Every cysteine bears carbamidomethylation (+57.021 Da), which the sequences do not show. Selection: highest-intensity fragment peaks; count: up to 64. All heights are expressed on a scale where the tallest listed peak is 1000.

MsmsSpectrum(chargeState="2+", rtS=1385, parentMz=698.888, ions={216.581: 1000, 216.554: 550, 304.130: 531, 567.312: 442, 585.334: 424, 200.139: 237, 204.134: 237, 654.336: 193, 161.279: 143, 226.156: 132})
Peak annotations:
| m/z | ion |
|---|---|
| 567.31 | y5 |
| 654.34 | y6 |
| 200.14 | b2 |
Putative IDs: {"AKSETILSPPPEK": 0.90}
Modified residues: none
Elemental formula: C62H105N15O21
Calculated monoisotopic mass: 1395.7609 Da
Intensity explained: 22%
Bond coverage: 3 of 12
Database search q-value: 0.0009
Protein match: Core histone macro-H2A (MACROH2A2, Q1LZ92)
Precursor neutral mass: 1395.761 Da
Order taken from the database: A1-K2, S3-L7, P9-K13

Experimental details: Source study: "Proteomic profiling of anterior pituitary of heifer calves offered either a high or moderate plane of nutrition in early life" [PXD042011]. The origin of the sample is Bos taurus. The study asks how an enhanced plane of nutrition in early life affects the anterior pituitary proteome of heifer calves. Calves were fed a high or moderate plane of nutrition from 3 to 21 weeks of age. Anterior pituitary tissue was then harvested for label-free proteomics. Frozen pituitary tissue was bead-homogenised and the protein extracted, then digested with the PreOmics iST kit. Label-free LC-MS/MS used an M-Class UPLC coupled to a Q Exactive HF-X in random order. Proteins were quantified with MaxQuant. Recorded for this sample: material: anterior pituitary; treatment: high plane of nutrition; time: 21 weeks of age. The protein sample was treated with trypsin for digestion. The data were collected using HCD fragmentation.